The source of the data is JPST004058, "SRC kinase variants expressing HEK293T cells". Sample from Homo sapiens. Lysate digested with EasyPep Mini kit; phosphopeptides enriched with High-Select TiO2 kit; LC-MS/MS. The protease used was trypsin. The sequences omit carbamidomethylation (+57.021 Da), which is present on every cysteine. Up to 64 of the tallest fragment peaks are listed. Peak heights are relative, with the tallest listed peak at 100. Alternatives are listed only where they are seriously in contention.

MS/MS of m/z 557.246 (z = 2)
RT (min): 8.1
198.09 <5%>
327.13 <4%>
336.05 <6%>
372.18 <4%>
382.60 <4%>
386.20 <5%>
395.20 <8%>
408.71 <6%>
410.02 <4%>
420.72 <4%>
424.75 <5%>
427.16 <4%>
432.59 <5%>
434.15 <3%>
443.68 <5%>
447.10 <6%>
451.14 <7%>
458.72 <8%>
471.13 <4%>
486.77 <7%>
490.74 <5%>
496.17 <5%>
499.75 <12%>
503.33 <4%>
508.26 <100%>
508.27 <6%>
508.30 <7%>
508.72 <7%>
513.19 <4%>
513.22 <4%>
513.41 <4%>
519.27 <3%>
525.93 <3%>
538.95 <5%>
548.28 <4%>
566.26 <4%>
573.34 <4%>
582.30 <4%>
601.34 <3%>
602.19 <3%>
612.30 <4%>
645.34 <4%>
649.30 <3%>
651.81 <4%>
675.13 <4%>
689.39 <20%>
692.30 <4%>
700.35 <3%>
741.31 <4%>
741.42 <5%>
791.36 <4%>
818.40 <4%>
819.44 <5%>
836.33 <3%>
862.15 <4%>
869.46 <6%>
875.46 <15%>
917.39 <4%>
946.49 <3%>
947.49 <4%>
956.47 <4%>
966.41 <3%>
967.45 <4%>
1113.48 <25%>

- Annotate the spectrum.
  689.39: y6; 875.46: y8; 946.49: y9; 198.09: b3-H3PO4; 327.13: b4-H3PO4; 513.19: b6-H3PO4; 741.31: b8-H3PO4; 508.26: precursor-H3PO4++; 1113.48: precursor; 947.49: y9 isotope

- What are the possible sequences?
  S(ph)AGEGEVEKK, 99%